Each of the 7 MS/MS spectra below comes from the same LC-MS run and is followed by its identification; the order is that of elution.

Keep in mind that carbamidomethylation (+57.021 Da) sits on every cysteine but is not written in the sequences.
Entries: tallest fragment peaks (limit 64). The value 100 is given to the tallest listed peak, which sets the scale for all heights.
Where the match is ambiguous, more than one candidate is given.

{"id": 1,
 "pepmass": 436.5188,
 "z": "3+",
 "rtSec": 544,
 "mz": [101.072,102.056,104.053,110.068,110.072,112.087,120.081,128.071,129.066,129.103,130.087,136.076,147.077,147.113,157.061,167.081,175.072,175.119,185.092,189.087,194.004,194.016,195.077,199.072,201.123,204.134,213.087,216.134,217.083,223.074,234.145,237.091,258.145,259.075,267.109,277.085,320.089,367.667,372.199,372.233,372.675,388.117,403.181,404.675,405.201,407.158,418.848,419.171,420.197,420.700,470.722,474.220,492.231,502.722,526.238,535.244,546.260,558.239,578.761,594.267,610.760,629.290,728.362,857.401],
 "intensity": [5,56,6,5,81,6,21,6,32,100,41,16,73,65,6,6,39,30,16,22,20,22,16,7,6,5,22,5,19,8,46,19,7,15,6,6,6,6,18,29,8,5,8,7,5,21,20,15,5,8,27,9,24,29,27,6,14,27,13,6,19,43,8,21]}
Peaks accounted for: {"y1-18": 129.103, "Imm-H": 110.072, "a2": 147.077, "y1": 147.113, "Imm-E": 102.056, "y2": 234.145, "y5": 629.290, "y1-17": 130.087, "b2": 175.072, "y8^2": 502.722, "y9-18^2": 558.239, "y8-64^2": 470.722, "y4": 492.231, "internal SE-28": 189.087, "y7": 857.401, "internal SE": 217.083, "y10^2": 610.760, "internal EM(ox)-18": 259.075, "y10-64^2": 578.761, "y4-18": 474.220, "y6": 728.362, "internal SE-18": 199.072, "Imm-M": 104.053, "b2-18": 157.061, "internal EM(ox)": 277.085, "internal HE": 267.109, "y2-18": 216.134, "y7-18^2": 420.197}
Top candidate: SSEM(ox)EVHEESK, firm, 99%
Mods: oxidation on M4
Mass error: -0.1 ppm
Protein: Phosphatase and actin regulator 4 (PHACTR4, Q8IZ21)
Residues: 684-694

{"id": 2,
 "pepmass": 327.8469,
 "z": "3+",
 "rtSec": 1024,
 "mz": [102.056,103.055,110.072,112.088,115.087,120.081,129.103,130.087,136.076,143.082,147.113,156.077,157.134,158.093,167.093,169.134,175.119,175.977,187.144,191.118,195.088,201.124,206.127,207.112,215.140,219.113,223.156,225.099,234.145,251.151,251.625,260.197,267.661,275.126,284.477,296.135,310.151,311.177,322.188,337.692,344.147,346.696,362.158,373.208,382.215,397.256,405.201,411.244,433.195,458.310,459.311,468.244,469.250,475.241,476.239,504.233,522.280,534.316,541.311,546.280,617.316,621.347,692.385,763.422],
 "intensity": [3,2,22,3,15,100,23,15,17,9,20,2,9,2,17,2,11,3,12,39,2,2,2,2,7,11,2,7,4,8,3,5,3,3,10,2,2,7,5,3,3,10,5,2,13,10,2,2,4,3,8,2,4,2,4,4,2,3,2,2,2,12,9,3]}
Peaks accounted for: {"Imm-F": 120.081, "a2": 191.118, "y1-18": 129.103, "Imm-H": 110.072, "y1": 147.113, "y1-17": 130.087, "internal AA-28": 115.087, "y7^2": 382.215, "y5": 621.347, "b2": 219.113, "y6^2": 346.696, "y3": 397.256, "y6": 692.385, "internal AA": 143.082, "internal HL": 251.151, "y5^2": 311.177, "internal SH": 225.099, "internal SHH": 362.158, "y2": 260.197, "internal ASHH": 433.195, "y7": 763.422, "y4": 534.316, "y4^2": 267.661, "internal HH": 275.126, "y6-18^2": 337.692, "internal SHH-18": 344.147, "internal HL-28": 223.156, "internal SHHL": 475.241, "internal ASH": 296.135, "y7-18^2": 373.208}
Top candidate: AFAASHHLK, firm, 99%
Mods: none
Mass error: -0.3 ppm
Protein: Metal regulatory transcription factor 1 (MTF1, Q14872)
Residues: 269-277

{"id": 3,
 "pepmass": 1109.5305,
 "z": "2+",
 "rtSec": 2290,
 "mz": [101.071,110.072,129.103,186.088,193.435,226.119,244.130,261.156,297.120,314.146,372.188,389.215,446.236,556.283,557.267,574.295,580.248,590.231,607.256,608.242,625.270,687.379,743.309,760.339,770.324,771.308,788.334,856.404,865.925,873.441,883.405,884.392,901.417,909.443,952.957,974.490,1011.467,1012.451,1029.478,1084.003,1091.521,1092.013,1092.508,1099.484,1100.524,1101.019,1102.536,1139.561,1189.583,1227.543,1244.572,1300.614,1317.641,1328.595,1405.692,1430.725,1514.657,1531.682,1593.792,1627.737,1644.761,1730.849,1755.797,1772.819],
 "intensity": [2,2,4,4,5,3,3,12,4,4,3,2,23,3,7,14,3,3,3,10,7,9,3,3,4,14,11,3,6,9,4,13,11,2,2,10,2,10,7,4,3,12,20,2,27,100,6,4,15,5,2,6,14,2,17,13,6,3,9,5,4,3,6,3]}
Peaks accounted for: {"p-17^2": 1101.019, "p-18^2": 1100.524, "y4": 446.236, "y11": 1189.583, "b7-17": 771.308, "y5": 574.295, "y12": 1317.641, "b8-17": 884.392, "y13": 1430.725, "y2": 261.156, "b8": 901.417, "b7": 788.334, "b6-17": 608.242, "b9-17": 1012.451, "y9": 974.490, "y6": 687.379, "y8": 873.441, "y14": 1593.792, "b6": 625.270, "b9": 1029.478, "y5-17": 557.267, "y12-17": 1300.614, "b14-17": 1514.657, "b16-17": 1755.797, "y15^2": 865.925, "b15-17": 1627.737, "b11-17": 1227.543, "b8-18": 883.405, "b3": 314.146, "y1-18": 129.103, "b15": 1644.761, "b3-17": 297.120, "b7-18": 770.324, "b2": 186.088, "a7": 760.339, "b14": 1531.682, "y2-17": 244.130, "b6-18": 607.256, "b16": 1772.819, "y3-17": 372.188, "y15": 1730.849, "a1": 101.071, "b9-18": 1011.467, "b11": 1244.572, "y16^2": 909.443, "Imm-H": 110.072, "b12-17": 1328.595, "b10-17": 1099.484, "y17^2": 952.957, "y3": 389.215}
Top candidate: QGQSSHYIQSQTGEIQGQNK, firm, 99%
Mods: none
Mass error: +2.4 ppm
Protein: Repetin (RPTN, Q6XPR3)
Residues: 577-596

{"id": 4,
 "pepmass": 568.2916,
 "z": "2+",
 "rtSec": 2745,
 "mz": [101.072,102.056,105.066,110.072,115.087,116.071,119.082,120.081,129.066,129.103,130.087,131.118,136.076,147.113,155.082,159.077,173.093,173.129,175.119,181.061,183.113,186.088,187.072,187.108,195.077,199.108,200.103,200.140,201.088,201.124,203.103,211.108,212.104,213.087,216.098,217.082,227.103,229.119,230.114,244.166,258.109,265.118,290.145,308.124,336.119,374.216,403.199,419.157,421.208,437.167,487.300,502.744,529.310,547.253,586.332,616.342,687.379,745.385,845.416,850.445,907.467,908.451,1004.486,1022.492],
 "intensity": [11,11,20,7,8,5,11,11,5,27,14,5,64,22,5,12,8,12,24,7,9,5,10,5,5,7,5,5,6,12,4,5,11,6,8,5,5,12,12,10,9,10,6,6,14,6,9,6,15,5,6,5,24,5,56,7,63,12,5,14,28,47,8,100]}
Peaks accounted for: {"y10": 1022.492, "Imm-Y": 136.076, "y7": 687.379, "y6": 586.332, "y9": 907.467, "y5": 529.310, "y1": 175.119, "internal N(deam)GY": 336.119, "y8": 850.445, "a2": 201.124, "internal TG": 159.077, "b2": 229.119, "internal GPG": 212.104, "internal YT": 265.118, "y10-18": 1004.486, "internal GP": 155.082, "y10-18^2": 502.744, "b2-18": 211.108, "internal N(deam)GYT": 437.167}
Top candidate: IN(deam)GYTGPGTVR, firm, 99%
Mods: deamidation on N2
Mass error: +1.5 ppm
Protein: Transcription factor p65 (RELA, Q04206)
Residues: 63-73

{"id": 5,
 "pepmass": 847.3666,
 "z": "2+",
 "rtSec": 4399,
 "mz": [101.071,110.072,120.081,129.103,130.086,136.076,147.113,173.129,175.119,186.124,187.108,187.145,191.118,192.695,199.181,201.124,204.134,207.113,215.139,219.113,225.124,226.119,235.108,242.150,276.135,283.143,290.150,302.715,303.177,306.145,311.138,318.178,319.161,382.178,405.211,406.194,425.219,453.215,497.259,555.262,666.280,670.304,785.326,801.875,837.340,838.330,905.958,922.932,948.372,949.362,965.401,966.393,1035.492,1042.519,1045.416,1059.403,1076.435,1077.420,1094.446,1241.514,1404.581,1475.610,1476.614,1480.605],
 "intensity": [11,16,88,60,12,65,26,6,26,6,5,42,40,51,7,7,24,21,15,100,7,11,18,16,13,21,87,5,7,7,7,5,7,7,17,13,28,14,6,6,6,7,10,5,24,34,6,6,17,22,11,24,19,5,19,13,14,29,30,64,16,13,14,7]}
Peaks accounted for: {"b2": 219.113, "Imm-F": 120.081, "b3": 290.150, "Imm-Y": 136.076, "y11": 1241.514, "y1-18": 129.103, "a2": 191.118, "y8": 838.330, "y10": 1094.446, "y10-17": 1077.420, "a4": 425.219, "y1": 147.113, "y2": 204.134, "y9": 966.393, "y9-17": 949.362, "internal AY-28": 207.113, "internal YF-28": 283.143, "internal AY": 235.108, "y9-18": 948.372, "y12": 1404.581, "b4": 453.215, "y10-18": 1076.435, "y13 isotope": 1476.614, "y4": 406.194, "internal FQ": 276.135, "y13": 1475.610, "y1-17": 130.086, "Imm-Q": 101.071, "internal AYF": 382.178, "internal AAY": 306.145, "y3": 319.161, "internal YF": 311.138, "y6": 666.280, "y2-18": 186.124, "y2-17": 187.108}
Top candidate: FAAYFQQGDMESN(deam)GK, firm, 99%
Mods: deamidation on N13
Mass error: +5.7 ppm
Protein: Glucose-6-phosphate isomerase (GPI, P06744)
Residues: 348-362

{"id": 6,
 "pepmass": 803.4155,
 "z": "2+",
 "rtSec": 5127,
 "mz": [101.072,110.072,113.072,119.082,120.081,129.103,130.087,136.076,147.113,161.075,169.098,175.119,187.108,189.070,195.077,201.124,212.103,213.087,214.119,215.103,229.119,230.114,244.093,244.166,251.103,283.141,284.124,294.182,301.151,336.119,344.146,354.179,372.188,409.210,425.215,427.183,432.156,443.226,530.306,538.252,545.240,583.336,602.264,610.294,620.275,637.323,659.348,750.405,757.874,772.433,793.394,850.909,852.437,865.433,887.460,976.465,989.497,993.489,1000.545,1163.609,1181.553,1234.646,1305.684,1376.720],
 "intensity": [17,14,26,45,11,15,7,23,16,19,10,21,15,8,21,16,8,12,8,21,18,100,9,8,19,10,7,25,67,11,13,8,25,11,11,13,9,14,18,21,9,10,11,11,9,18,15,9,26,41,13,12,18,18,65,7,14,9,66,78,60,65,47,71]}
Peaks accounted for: {"b2": 230.114, "y9": 1163.609, "y12": 1376.720, "b3": 301.151, "y8": 1000.545, "y10": 1234.646, "y7": 887.460, "y11": 1305.684, "y6": 772.433, "b4": 372.188, "Imm-Y": 136.076, "y1": 175.119, "y4": 530.306, "internal LD": 229.119, "Imm-Q": 101.072, "internal LD-28": 201.124, "y5": 659.348, "b5": 443.226, "b2-17": 213.087, "b5-18": 425.215, "b3-18": 283.141, "internal EN": 244.093, "internal AAA": 214.119, "b4-18": 354.179, "b2-18": 212.103, "b3-17": 284.124}
Top candidate: TQAAAYLDLENQIR, firm, 99%
Mods: none
Mass error: +0.4 ppm
Protein: Ankyrin repeat domain-containing protein 35 (ANKRD35, Q8N283)
Residues: 325-338

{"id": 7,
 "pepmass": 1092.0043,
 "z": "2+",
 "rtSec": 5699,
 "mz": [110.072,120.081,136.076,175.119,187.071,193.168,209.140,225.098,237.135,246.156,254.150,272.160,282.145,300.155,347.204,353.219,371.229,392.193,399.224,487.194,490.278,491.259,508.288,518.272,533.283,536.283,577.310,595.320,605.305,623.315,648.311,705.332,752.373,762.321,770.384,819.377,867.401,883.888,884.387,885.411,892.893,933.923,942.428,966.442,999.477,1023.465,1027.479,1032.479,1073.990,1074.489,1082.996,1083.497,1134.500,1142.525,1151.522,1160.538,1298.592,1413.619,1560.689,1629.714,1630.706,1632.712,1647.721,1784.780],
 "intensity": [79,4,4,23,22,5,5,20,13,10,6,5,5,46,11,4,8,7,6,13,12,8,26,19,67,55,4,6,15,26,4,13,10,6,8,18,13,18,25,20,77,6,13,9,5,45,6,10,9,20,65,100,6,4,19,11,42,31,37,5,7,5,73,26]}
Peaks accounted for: {"p-17^2": 1083.497, "Imm-H": 110.072, "y15^2": 892.893, "y14": 1647.721, "y4": 533.283, "p-18^2": 1082.996, "b5": 536.283, "b3": 300.155, "y9": 1023.465, "y11": 1298.592, "y13": 1560.689, "y12": 1413.619, "b6": 623.315, "a5": 508.288, "y15": 1784.780, "y15-17^2": 884.387, "y1": 175.119, "b2": 187.071, "internal HS": 225.098, "b8": 885.411, "y10": 1151.522, "b5-18": 518.272, "y7": 819.377, "y15-18^2": 883.888, "b6-18": 605.305, "y6": 705.332, "internal HSFD": 487.194, "b8-18": 867.401, "internal VH": 237.135, "y16^2": 942.428, "b10": 1160.538, "y3": 347.204, "b7-18": 752.373, "y2": 246.156, "b9": 1032.479, "y8": 966.442, "b7": 770.384, "a4": 371.229, "y14-17": 1630.706, "b4": 399.224, "y18^2": 1027.479, "y10-17": 1134.500, "a6": 595.320, "y16-17^2": 933.923, "b3-18": 282.145, "b15-18": 1632.712, "y14-18": 1629.714, "internal VH-28": 209.140, "a3": 272.160, "b10-18": 1142.525, "Imm-F": 120.081, "y5": 648.311}
Top candidate: EGLVHSFDFQGFNGDWTAR, firm, 99%
Mods: none
Mass error: +3.3 ppm
Protein: Ammonium transporter Rh type C (RHCG, Q9UBD6)
Residues: 370-388

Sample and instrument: Species of origin: Homo sapiens. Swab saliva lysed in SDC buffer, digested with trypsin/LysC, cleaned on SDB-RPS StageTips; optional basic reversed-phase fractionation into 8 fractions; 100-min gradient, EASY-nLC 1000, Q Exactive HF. Protein digestion was performed with trypsin. Acquired with HCD fragmentation.